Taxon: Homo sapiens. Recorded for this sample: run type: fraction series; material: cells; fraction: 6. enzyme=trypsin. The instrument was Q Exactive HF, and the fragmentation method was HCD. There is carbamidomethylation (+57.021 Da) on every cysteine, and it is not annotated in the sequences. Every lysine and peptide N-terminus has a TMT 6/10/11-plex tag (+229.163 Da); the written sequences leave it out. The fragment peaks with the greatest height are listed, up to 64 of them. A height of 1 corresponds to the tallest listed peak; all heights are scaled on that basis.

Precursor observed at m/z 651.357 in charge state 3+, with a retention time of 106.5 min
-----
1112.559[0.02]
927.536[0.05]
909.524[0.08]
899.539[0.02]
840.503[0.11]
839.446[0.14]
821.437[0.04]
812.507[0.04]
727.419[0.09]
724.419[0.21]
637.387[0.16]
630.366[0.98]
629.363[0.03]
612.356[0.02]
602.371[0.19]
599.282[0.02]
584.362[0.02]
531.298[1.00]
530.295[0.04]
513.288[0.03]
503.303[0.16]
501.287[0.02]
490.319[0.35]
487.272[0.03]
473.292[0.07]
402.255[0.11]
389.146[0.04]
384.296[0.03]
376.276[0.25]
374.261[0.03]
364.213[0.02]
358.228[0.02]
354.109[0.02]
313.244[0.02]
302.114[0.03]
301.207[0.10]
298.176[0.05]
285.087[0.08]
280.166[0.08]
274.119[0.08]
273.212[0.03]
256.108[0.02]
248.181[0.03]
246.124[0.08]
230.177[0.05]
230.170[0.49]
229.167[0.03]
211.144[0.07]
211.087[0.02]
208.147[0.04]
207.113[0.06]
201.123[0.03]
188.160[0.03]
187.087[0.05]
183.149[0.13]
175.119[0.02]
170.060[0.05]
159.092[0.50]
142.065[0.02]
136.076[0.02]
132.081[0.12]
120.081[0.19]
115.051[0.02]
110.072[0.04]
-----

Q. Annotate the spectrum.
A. y1 (376.276), y2 (490.319), y3 (637.387), y4 (724.419), y5 (839.446), y7 (1112.559), b1 (301.207), b2 (402.255), b3 (531.298), b4 (630.366), b5 (727.419), b6 (840.503), b7 (927.536), y2-NH3 (473.292), y5-H2O (821.437), b3-H2O (513.288), b4-H2O (612.356), b7-H2O (909.524), a1 (273.212), a2 (374.261), a3 (503.303), a4 (602.371), a6 (812.507), a7 (899.539), internal PL-CO (183.149), internal LS (201.123), internal PL (211.144), internal SW-CO (246.124), internal SW-H2O (256.108), internal SW (274.119), internal PLS-H2O (280.166), internal PLS (298.176), internal WD (302.114), internal SWD (389.146), internal PLSWD (599.282), Imm-F (120.081), Imm-W (159.092), tag ion (230.170)

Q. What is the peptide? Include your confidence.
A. ATEVPLSWDSFNK
How sure: secure

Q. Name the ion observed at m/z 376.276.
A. The signal at m/z 376.276 corresponds to y1, namely the last residue (K), charge 1+.

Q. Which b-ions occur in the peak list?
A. b1, b2, b3, b4, b5, b6 and b7.

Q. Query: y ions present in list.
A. y1, y2, y3, y4, y5 and y7.

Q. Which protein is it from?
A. Scinderin (SCIN, Q9Y6U3), residues 150 to 162.